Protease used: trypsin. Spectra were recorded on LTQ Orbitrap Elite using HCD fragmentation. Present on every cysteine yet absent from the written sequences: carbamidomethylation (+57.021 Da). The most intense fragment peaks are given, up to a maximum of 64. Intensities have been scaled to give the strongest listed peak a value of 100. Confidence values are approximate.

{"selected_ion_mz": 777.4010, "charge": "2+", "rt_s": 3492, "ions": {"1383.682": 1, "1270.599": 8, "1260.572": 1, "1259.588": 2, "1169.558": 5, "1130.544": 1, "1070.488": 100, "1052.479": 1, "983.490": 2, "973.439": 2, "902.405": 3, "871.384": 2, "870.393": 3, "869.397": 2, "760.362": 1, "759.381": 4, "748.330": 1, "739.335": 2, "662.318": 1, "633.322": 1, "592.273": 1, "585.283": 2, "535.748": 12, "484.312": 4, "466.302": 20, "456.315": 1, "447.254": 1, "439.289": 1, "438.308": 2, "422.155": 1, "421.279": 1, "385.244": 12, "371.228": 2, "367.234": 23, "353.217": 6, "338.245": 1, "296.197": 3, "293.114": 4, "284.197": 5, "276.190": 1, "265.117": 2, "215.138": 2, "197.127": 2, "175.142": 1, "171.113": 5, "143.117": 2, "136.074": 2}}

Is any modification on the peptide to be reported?
No reportable modification.

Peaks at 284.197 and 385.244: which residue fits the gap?
The spacing of 101.047 matches threonine (T), whose residue mass is 101.048.

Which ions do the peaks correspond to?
[(1070.488, "y9"), (367.234, "b4-H2O"), (466.302, "b5-H2O"), (385.244, "b4"), (535.748, "y9^2"), (1270.599, "y11"), (1169.558, "y10"), (171.113, "b2"), (284.197, "b3"), (484.312, "b5"), (902.405, "y7"), (143.117, "a2"), (585.283, "y10^2"), (973.439, "y8"), (739.335, "y6"), (197.127, "internal VP"), (215.138, "internal IT"), (136.074, "Y immonium"), (1383.682, "y12"), (456.315, "a5"), (592.273, "y5"), (1052.479, "y9-H2O")]

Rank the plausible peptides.
AVITVPAYFSDSQR
Conf.: 99%
Not ruled out: -